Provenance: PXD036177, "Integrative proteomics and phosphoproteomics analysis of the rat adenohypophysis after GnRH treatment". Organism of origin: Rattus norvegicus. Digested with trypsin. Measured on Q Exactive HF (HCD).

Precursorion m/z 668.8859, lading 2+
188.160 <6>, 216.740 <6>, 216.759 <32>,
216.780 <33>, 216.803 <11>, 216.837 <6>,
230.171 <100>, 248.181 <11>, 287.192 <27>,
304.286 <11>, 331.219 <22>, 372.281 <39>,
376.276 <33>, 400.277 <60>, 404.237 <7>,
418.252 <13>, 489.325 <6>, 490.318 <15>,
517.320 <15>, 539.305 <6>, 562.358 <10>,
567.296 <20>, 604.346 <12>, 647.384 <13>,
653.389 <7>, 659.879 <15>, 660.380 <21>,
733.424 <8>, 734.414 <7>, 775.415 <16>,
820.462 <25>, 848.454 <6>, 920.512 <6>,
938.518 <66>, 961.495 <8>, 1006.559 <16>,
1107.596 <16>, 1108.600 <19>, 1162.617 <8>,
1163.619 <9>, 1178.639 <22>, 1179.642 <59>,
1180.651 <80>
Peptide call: (+229.16)-TSVSGNWK(+229.16) - 0.99
Mods: a TMT 6/10/11-plex tag on the N-terminus and a TMT 6/10/11-plex tag on K8
Calculated mass: 1335.7552 Da
Mass error: +1.5 ppm
Share of listed intensity explained: 34%
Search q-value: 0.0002
Observed mass: 1335.757 Da
Order not shown by the fragments: G5-N6
Identified fragments:
m/z 376.276: y1
m/z 562.358: y2
m/z 733.424: y4
m/z 820.462: y5
m/z 1006.559: y7
m/z 331.219: b1
m/z 418.252: b2
m/z 517.320: b3
m/z 604.346: b4
m/z 775.415: b6
m/z 961.495: b7
m/z 489.325: a3
m/z 659.879: parent-H2O++
m/z 660.380: parent-NH3++
m/z 230.171: intact tag